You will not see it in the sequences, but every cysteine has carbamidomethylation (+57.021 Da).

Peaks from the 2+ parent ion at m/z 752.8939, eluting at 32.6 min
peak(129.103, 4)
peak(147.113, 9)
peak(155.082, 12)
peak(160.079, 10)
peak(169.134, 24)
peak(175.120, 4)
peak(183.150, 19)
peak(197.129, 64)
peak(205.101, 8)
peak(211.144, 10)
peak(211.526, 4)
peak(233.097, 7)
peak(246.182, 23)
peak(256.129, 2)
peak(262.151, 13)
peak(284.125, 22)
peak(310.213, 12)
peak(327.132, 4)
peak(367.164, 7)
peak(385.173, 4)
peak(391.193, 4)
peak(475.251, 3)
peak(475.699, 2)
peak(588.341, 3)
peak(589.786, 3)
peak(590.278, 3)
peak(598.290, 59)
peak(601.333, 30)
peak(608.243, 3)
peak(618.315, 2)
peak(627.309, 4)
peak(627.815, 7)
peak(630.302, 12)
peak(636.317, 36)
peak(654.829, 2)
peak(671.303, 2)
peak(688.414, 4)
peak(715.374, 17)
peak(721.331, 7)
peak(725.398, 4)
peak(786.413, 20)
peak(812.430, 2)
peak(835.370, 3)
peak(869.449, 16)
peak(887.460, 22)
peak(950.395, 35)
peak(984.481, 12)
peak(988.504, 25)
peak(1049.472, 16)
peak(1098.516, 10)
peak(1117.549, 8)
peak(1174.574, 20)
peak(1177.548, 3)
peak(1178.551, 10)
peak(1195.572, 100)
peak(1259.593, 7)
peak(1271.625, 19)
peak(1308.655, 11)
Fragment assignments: 129.103 = y1-18, 147.113 = y1, 169.134 = a2, 183.150 = int. PI-28, 197.129 = b2, 211.144 = int. PI, 246.182 = y2, 310.213 = b3, 327.132 = int. PND, 475.251 = y4, 588.341 = y5, 598.290 = y11^2, 608.243 = int. PNDGSH, 630.302 = b12^2, 654.829 = y12^2, 725.398 = y6, 812.430 = y7, 869.449 = y8, 984.481 = y9, 1098.516 = y10, 1178.551 = y11-17, 1195.572 = y11, 1259.593 = b12, 1308.655 = y12
Candidate peptides:
1) VPIPNDGSHLNDVK, 0.99
Modified residues: none | Formula: C65H105N19O22 | Protein: Nitrous-oxide reductase (nosZ, Q576Z2) | Position in protein: 206-219 | Species: Brucella abortus | Measured neutral mass: 1503.773 Da | Order not shown by the fragments: V1-P2, N11-D12
Apparently also in the isolation window: MTPGETTANPIESR, charge 2, m/z 752.36; its peaks: 175.120 = y1, 233.097 = b2, 262.151 = y2, 391.193 = y3, 601.333 = y5, 715.374 = y6, 786.413 = y7, 887.460 = y8, 988.504 = y9, 1117.549 = y10, 1174.574 = y11, 1271.625 = y12

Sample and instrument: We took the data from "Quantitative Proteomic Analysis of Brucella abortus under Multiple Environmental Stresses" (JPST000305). The sample comes from Brucella abortus. Recorded for this sample: strain: 104-M; material: cells. Enzyme: trypsin. Which instrument? Q Exactive.